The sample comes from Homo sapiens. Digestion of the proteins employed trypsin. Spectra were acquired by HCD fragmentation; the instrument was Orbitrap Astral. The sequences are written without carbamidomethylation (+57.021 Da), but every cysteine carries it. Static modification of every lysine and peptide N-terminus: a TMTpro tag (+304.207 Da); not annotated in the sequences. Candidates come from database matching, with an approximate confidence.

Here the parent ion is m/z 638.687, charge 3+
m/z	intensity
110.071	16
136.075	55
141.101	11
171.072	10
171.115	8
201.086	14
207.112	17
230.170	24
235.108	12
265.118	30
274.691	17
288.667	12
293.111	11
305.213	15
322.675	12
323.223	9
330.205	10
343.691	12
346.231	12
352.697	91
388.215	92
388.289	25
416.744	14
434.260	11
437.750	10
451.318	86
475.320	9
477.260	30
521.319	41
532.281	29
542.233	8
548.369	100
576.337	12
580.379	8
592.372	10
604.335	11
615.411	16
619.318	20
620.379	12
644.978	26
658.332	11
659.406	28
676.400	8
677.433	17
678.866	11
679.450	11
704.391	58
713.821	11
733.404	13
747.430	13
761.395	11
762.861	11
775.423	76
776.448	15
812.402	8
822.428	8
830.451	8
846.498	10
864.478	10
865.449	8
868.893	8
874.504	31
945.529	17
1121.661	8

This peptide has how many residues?
12 amino acid residues.

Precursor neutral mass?
In daltons, 1913.039, from (m/z − 1.00728) × 3.

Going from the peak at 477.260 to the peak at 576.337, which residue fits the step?
gap=99.077; residue=valine (V); residue mass=99.068

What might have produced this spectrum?
1) GDVQAVAYEEPK (prob. 99%)

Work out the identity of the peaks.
{"y(1)+": 451.32, "y(2)+": 548.37, "y(2)++": 274.69, "b(2)+": 477.26, "b(3)+": 576.34, "b(4)+": 704.39, "b(5)+": 775.42, "b(6)+": 874.50, "b(7)+": 945.53, "y(3)-H2O+": 659.41, "y(3)-H2O++": 330.21, "a(5)+": 747.43, "a(6)+": 846.50, "imm. Y": 136.08, "whole tag": 305.21}